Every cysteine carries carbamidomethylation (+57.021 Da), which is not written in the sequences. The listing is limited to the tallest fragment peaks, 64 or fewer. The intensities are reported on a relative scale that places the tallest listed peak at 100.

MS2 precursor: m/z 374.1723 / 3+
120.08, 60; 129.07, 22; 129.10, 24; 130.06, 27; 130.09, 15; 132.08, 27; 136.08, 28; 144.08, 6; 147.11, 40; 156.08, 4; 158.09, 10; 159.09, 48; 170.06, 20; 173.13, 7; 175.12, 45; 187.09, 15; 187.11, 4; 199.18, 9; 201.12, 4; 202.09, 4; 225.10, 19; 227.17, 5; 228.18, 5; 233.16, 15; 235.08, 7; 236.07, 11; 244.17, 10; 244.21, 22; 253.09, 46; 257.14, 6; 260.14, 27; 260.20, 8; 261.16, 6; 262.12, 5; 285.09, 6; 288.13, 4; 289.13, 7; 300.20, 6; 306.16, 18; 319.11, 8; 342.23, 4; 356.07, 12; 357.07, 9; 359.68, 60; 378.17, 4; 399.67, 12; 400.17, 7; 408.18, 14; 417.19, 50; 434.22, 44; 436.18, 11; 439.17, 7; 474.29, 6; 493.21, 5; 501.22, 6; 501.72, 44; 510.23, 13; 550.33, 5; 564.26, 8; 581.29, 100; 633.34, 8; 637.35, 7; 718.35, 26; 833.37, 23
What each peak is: {"imm(F)": 120.08, "y1-NH3": 158.09, "imm(W)": 159.09, "y1": 175.12, "internal-DH-CO": 225.10, "internal-DH": 253.09, "a2": 260.14, "b2": 288.13, "y2-NH3": 289.13, "y2": 306.16, "y5²⁺": 359.68, "y6²⁺": 417.19, "y3": 434.22, "internal-WDH": 439.17, "y7-H2O²⁺": 501.22, "y7-NH3²⁺": 501.72, "y7²⁺": 510.23, "y4-NH3": 564.26, "y4": 581.29, "y5": 718.35, "y6": 833.37}
First choice: TWDHFQMR - very strong, 99%
Error: +2.7 ppm; Matched intensity: 58%; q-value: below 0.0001; From protein: Small ribosomal subunit protein uS10 (EHI_140170, C4M466); Species: Entamoeba histolytica; Precursor neutral mass: 1119.495 Da; Residues the ladder does not order: none

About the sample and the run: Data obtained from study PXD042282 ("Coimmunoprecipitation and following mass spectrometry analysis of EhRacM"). The origin of the sample is Entamoeba histolytica HM-1:IMSS. Sample conditions: strain: HM-1:IMSS; material: trophozoites; genotype: empty vector (pEhEx-HA mock); treatment: DSP crosslinking; medium: BIS medium; extract: anti-HA co-immunoprecipitation eluate. The digestion used trypsin. Acquisition was done on Orbitrap Fusion Lumos.